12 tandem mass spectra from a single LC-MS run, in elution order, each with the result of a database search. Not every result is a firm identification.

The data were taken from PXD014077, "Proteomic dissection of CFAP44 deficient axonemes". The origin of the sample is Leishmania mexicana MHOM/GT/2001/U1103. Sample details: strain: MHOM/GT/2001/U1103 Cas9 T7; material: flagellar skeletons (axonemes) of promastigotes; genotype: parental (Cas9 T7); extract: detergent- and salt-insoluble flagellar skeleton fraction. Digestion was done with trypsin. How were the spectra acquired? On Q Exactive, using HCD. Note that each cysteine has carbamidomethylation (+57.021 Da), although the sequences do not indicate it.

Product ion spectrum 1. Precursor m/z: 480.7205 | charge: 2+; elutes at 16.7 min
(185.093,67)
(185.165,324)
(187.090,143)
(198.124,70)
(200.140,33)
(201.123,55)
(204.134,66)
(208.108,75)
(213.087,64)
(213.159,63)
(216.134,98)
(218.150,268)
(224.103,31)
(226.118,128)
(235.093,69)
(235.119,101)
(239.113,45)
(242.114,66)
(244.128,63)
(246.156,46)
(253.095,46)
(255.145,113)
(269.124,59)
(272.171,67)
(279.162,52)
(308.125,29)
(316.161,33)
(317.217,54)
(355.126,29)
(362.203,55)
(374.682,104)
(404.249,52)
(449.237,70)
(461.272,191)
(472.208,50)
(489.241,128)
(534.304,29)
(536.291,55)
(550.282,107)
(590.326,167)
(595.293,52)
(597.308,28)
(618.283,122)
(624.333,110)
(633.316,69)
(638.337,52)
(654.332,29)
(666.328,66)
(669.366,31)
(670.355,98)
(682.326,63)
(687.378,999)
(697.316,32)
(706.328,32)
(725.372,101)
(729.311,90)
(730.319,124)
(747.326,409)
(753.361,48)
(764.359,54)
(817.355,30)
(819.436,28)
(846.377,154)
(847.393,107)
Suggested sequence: GPSTEQEGR
Estimated probability: 0.45
Matched peaks: 224.103 -> b3-18; 242.114 -> b3; 472.208 -> b5; 489.241 -> y4; 618.283 -> y5; 729.311 -> b7
Probable co-eluting peptide: SPM[Oxidation]RGGSGAYGSVAK, charge 3, m/z 480.90; its peaks: 185.093 -> b2; 218.150 -> y2; 317.217 -> y3; 404.249 -> y4; 461.272 -> y5; 624.333 -> y6

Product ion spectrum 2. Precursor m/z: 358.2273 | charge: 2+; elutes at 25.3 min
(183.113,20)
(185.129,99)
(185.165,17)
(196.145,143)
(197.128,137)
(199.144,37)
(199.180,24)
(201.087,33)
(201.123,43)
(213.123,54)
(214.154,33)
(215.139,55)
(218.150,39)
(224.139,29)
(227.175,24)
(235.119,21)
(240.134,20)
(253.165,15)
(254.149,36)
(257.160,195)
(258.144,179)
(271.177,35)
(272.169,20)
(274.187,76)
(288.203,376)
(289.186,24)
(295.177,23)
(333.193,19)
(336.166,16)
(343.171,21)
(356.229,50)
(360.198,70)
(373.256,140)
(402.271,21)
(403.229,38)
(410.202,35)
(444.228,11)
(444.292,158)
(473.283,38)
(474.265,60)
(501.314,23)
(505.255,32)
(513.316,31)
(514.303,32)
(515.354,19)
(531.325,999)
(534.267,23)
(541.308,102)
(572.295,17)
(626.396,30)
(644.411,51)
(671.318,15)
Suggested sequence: ALSAVVR
Estimated probability: 0.95
Matched peaks: 183.113 -> internal LS-18; 185.129 -> b2; 199.144 -> internal VV; 201.123 -> internal LS; 240.134 -> internal SAV-18; 254.149 -> b3-18; 257.160 -> y2-17; 258.144 -> internal SAV; 274.187 -> y2; 356.229 -> y3-17; 373.256 -> y3; 444.292 -> y4; 513.316 -> y5-18; 514.303 -> y5-17; 531.325 -> y5; 626.396 -> y6-18; 644.411 -> y6

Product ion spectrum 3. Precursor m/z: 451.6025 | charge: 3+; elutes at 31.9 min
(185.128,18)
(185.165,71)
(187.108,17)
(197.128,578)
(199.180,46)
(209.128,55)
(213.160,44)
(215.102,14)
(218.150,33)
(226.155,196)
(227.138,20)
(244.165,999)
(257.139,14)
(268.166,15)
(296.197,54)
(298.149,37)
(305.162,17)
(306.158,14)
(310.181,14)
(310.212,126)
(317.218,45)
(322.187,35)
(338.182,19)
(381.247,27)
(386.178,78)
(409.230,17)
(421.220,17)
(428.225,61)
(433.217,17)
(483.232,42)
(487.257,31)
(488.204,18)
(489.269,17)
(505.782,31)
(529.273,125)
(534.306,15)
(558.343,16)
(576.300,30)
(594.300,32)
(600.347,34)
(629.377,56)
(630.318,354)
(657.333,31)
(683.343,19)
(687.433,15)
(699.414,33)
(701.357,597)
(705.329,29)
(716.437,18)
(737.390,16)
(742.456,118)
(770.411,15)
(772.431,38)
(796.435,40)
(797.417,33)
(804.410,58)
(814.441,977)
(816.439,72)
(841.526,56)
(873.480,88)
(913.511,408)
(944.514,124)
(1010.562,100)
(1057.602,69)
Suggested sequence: VPVLATTGRVDPK
Estimated probability: 0.90
Matched peaks: 197.128 -> b2; 226.155 -> y2-18; 227.138 -> y2-17; 244.165 -> y2; 296.197 -> b3; 310.212 -> internal PVL; 381.247 -> internal PVLA; 428.225 -> internal GRVD; 772.431 -> y7; 873.480 -> y8; 944.514 -> y9; 1057.602 -> y10

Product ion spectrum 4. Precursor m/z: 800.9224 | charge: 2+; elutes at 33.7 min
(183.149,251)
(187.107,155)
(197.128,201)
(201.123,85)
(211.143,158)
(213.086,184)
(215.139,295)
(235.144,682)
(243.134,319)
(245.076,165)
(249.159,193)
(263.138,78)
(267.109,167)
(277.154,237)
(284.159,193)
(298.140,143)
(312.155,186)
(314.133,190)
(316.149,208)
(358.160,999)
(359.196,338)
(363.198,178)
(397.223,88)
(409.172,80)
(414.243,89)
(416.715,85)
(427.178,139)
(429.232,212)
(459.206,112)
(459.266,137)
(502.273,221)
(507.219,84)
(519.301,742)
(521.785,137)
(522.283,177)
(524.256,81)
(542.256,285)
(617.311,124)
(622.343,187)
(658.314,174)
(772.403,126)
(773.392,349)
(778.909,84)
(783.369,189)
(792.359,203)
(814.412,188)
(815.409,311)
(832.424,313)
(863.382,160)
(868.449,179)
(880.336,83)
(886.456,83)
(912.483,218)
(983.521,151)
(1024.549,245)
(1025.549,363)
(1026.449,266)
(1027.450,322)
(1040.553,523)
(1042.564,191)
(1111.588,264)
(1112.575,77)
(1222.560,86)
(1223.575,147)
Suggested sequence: STLSTAGALPSNSPAAR
Estimated probability: 0.85
Alternative assignments: IEDVTPIPTDSTRR isolated at M+1 (confidence 0.05)
More than one peptide fits the precursor and some of the fragments.
Matched peaks, assuming the first: 284.159 -> b3-18; 414.243 -> y4; 912.483 -> y9; 983.521 -> y10; 1111.588 -> y12

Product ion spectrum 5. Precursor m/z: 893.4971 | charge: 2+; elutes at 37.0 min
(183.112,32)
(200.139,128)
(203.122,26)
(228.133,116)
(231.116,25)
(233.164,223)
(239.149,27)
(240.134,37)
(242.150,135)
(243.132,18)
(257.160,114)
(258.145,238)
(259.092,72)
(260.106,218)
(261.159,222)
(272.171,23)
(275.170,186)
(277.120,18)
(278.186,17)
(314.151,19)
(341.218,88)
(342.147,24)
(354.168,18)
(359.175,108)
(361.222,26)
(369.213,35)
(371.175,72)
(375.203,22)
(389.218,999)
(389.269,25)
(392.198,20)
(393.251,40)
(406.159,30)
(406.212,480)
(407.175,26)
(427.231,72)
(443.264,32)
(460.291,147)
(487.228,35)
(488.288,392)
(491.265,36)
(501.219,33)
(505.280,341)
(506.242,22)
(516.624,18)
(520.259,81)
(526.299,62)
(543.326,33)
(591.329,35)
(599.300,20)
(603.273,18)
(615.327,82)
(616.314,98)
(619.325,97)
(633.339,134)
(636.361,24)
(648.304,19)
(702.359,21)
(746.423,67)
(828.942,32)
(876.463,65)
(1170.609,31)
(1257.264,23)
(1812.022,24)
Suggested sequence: unidentified

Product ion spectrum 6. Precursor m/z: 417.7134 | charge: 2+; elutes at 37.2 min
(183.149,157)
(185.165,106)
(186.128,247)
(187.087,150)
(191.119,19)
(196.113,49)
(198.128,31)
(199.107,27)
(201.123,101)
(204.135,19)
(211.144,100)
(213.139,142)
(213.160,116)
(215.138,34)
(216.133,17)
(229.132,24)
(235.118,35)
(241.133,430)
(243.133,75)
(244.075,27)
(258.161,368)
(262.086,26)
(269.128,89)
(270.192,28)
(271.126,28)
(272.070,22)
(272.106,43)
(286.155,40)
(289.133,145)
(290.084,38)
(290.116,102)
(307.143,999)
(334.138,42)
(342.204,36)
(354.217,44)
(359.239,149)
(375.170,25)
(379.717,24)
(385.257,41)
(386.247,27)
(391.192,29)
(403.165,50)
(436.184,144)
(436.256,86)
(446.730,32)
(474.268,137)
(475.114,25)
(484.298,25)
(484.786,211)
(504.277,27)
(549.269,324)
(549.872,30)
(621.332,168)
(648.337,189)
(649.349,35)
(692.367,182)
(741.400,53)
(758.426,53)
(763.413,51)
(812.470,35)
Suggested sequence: WSSDIAR
Estimated probability: 0.40
Matched peaks: 229.132 -> y2-17; 359.239 -> y3; 474.268 -> y4; 648.337 -> y6

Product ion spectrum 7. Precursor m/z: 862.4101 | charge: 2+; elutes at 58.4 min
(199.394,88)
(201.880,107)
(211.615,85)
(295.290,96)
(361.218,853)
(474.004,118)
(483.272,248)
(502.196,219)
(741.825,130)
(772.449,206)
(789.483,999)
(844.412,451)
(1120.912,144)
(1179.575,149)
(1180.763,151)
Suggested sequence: unknown

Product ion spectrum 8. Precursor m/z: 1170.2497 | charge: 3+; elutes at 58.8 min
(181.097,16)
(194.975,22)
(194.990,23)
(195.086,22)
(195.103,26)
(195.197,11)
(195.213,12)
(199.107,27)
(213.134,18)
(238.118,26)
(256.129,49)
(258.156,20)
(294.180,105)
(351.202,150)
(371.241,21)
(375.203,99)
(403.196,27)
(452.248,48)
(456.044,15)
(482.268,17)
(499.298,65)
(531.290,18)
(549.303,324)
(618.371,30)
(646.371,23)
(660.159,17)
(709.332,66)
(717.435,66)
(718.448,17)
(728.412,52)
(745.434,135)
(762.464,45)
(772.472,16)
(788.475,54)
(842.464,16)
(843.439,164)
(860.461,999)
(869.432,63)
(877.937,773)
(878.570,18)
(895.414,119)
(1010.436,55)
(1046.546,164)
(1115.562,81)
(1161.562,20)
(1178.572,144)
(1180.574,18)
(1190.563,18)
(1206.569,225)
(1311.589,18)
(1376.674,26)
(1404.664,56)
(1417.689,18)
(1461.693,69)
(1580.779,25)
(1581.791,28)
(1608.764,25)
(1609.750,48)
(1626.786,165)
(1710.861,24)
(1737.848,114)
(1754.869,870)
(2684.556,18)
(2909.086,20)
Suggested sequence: unassigned

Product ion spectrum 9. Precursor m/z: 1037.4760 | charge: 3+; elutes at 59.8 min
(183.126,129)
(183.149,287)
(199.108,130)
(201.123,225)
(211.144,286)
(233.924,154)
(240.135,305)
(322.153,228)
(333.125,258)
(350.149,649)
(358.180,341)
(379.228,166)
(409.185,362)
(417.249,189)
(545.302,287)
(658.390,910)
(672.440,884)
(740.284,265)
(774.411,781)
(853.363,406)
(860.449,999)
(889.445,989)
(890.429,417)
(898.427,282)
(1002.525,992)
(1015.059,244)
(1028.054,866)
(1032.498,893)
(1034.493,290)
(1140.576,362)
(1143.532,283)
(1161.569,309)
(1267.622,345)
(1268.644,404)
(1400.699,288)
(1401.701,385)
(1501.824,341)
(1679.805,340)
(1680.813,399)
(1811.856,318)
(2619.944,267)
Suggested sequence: not identified

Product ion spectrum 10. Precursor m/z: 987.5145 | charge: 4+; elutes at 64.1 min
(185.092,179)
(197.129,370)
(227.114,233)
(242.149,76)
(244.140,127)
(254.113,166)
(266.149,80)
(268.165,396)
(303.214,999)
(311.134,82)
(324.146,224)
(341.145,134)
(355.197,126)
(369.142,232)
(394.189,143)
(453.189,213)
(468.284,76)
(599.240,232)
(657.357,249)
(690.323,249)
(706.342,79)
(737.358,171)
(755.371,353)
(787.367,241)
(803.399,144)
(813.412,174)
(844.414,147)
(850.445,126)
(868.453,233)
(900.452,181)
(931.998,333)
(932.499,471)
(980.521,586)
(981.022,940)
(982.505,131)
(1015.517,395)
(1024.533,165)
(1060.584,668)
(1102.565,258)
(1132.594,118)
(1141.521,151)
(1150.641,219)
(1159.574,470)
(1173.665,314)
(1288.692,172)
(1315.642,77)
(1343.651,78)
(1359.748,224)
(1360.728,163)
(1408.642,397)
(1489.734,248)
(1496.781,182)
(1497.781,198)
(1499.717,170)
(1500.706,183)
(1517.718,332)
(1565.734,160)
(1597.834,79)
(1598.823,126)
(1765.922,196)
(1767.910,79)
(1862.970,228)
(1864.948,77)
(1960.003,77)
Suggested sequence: unassigned

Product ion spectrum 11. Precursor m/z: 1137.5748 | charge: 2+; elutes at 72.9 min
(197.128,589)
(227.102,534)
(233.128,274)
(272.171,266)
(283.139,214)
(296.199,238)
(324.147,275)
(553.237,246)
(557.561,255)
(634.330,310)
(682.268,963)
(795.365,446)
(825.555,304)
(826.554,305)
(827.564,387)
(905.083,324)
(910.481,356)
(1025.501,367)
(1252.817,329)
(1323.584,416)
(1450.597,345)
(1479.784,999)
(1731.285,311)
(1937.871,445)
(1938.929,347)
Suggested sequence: not identified

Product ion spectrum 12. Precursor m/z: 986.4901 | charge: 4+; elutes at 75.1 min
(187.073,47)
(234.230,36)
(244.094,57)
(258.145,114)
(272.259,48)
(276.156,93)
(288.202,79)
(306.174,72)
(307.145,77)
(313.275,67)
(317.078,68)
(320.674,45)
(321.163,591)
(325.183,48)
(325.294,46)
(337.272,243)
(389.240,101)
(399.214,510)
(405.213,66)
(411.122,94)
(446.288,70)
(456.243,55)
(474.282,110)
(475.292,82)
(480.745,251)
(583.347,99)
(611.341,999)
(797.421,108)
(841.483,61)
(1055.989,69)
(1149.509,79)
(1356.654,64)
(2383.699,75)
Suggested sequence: no peptide assigned